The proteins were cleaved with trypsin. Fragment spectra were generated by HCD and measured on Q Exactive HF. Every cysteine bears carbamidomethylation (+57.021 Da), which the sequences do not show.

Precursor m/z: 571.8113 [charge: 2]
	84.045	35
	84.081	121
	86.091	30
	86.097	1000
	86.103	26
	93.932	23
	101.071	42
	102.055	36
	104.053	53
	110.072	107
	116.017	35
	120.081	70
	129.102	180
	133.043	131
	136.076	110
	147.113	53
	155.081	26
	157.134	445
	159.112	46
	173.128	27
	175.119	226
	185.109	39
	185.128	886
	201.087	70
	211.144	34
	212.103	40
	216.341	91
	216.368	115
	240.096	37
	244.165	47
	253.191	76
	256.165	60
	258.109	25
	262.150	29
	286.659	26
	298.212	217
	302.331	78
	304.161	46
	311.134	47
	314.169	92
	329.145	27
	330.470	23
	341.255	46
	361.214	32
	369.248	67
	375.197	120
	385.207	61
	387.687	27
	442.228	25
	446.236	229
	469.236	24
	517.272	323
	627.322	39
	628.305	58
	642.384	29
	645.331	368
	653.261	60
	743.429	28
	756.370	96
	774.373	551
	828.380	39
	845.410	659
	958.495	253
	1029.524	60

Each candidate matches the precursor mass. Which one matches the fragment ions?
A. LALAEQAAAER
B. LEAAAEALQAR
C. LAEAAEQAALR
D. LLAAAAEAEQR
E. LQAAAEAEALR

A (LALAEQAAAER).

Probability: 0.99
Peak annotations: [(84.045, "E-H2O immonium"), (86.097, "L/I immonium"), (101.071, "Q immonium"), (102.055, "E immonium"), (157.134, "a2"), (175.119, "y1"), (185.128, "b2"), (201.087, "int AE"), (240.096, "int EQ-H2O"), (256.165, "int ALA"), (258.109, "int EQ"), (298.212, "b3"), (304.161, "y2"), (311.134, "int AEQ-H2O"), (314.169, "int LAE"), (329.145, "int AEQ"), (341.255, "a4"), (369.248, "b4"), (375.197, "y3"), (385.207, "int ALAE"), (387.687, "y7^2+"), (442.228, "int LAEQ"), (446.236, "y4"), (517.272, "y5"), (627.322, "y6-H2O"), (628.305, "y6-NH3"), (645.331, "y6"), (756.370, "y7-H2O"), (774.373, "y7"), (828.380, "y8-NH3"), (845.410, "y8"), (958.495, "y9"), (1029.524, "y10")]